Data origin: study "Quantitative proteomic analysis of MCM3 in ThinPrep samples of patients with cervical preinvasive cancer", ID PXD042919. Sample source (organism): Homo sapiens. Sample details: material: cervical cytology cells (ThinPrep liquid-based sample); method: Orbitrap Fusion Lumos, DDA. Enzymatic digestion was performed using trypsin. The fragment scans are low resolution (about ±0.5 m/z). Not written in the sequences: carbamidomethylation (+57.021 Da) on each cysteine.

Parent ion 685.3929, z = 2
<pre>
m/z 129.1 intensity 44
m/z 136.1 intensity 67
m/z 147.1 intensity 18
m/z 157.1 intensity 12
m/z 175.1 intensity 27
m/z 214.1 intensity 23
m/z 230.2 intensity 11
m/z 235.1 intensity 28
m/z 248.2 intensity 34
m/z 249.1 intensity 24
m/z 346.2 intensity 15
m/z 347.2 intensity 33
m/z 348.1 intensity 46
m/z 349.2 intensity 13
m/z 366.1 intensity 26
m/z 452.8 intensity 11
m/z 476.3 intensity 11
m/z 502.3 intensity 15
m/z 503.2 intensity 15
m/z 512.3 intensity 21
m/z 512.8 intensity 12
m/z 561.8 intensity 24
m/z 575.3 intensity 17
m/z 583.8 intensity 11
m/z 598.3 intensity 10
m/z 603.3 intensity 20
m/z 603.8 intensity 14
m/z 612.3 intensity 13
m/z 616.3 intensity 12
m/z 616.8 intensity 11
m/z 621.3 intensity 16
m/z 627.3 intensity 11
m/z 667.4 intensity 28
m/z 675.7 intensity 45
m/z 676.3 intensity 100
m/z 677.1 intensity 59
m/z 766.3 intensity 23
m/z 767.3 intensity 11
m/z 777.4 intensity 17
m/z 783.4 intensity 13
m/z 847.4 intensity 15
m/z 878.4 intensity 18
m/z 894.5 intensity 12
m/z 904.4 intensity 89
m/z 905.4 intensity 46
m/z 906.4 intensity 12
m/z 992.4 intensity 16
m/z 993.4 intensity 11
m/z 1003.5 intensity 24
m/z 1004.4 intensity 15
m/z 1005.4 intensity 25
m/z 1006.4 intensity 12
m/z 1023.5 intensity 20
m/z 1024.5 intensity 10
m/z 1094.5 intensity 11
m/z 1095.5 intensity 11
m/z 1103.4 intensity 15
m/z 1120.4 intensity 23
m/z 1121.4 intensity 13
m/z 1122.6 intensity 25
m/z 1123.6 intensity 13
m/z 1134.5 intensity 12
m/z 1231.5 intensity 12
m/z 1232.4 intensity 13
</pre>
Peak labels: 129.1 a1, 147.1 y1, 214.1 b2, 230.2 y2-H2O, 248.2 y2, 347.2 y3, 476.3 y4, 667.4 b6, 676.3 precursor-H2O^2+, 766.3 b7, 767.3 b7 M+1, 894.5 b8, 1023.5 b9, 1024.5 b9 M+1, 1122.6 b10, 1123.6 b10 M+1
Interpretation: RGPQVEVKEVTK
Confidence in the match: 99%
Lower-ranked matches: none in contention
PTMs: none | Chemical formula: C59H104N18O19 | Calculated monoisotopic mass: 1368.7725 Da | Precursor mass error: -0.9 ppm | Intensity explained: 29% | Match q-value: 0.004 | Protein: Periplakin (PPL, O60437) | Precursor neutral mass: 1368.771 Da